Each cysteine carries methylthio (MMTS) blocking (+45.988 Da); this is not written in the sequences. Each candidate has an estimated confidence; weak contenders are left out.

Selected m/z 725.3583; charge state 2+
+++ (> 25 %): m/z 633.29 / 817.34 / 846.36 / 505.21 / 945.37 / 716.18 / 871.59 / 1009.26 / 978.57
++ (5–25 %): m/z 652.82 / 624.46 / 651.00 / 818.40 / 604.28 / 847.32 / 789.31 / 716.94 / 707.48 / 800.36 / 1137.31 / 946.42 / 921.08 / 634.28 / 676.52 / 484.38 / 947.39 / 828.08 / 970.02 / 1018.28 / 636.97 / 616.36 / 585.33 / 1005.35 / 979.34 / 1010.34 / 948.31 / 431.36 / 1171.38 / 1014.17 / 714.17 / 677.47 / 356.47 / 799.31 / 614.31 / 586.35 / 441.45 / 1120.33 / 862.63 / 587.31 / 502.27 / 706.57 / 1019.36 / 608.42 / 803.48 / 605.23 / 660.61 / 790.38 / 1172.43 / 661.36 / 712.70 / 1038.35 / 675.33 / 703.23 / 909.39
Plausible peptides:
- IAQQYGGVKPEEM | near certain
PTMs: none
Theoretical neutral mass: 1448.6970 Da
Precursor error: +3.5 ppm
Share of listed intensity explained: 60%
Backbone bonds with an ion: 8 of 12
Source protein: ATP synthase-coupling factor 6, mitochondrial (BEMITA_LOCUS10584, A0A9P0AHL8)
Residues: 73-85
Specificity: one end was not made by the enzyme
Order taken from the database: I1-Q3, G7-V8, P10-E11
Peaks accounted for:
| m/z | ion |
|---|---|
| 633.29 | y5 |
| 817.34 | b8 |
| 846.36 | y8 |
| 505.21 | y4 |
| 945.37 | b9 |
| 716.18 | parent-H2O++ |
| 1009.26 | y9 |
| 651.00 | b12++ |
| 818.40 | b8 M+1 |
| 604.28 | b5 |
| 847.32 | y8 M+1 |
| 789.31 | y7 |
| 800.36 | b8-NH3 |
| 1137.31 | y10 |
| 946.42 | b9 M+1 |
| 634.28 | y5 M+1 |
| 1010.34 | y9 M+1 |
| 1171.38 | b11 |
| 714.17 | y6-H2O |
| 799.31 | b8-H2O |
| 1120.33 | y10-NH3 |
| 605.23 | b5 M+1 |
| 790.38 | y7 M+1 |
| 1172.43 | b11 M+1 |
| 661.36 | b6 |

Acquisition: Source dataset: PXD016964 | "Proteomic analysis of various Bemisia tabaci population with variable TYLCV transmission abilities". Biological source: Bemisia tabaci. Digested with trypsin. Tandem mass spectra were obtained on LTQ Orbitrap Velos. Fragment m/z values are accurate only to about 0.5.